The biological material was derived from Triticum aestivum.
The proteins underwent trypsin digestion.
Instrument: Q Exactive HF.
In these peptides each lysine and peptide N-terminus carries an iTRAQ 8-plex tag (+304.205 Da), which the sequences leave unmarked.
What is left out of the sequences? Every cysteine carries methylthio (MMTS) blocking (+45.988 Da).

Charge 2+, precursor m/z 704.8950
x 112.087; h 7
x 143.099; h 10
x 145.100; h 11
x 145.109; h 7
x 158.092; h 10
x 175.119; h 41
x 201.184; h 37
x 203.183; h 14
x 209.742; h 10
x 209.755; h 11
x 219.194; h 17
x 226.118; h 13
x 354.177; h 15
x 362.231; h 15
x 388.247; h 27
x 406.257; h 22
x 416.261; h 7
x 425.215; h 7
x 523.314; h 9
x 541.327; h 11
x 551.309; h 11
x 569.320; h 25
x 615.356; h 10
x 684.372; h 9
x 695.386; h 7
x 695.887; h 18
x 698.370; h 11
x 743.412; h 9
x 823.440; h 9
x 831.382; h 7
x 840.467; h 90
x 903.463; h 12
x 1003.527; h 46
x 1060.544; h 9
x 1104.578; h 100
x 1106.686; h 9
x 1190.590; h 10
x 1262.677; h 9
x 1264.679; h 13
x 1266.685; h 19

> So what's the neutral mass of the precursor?
A neutral mass of 1407.775 Da follows from (m/z − 1.00728) × 2.

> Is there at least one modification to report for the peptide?
No, none to report.

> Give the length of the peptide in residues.
10 residues long.

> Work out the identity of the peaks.
- 175.119: y1 +R
- 416.261: y4 +GAI
- 615.356: y6 +QA
- 743.412: y7 +Q
- 840.467: y8 +P
- 1003.527: y9 +Y
- 406.257: b1 +T
- 569.320: b2 +Y
- 158.092: y1-NH3
- 823.440: y8-NH3
- 551.309: b2-H2O
- 541.327: a2
- 695.887: precursor-H2O²⁺
- 226.118: int(PQ)
- 354.177: int(PQQ)
- 425.215: int(PQQA)
- 112.087: imm R-NH3

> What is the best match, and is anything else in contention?
TYPQQAGAIR - secure

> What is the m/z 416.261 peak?
m/z 416.261 is assigned as y4, that is, the last 4 residues (GAIR), charge 1+.

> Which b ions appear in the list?
b1 and b2.

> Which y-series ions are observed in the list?
y1, y4, y6, y7, y8 and y9.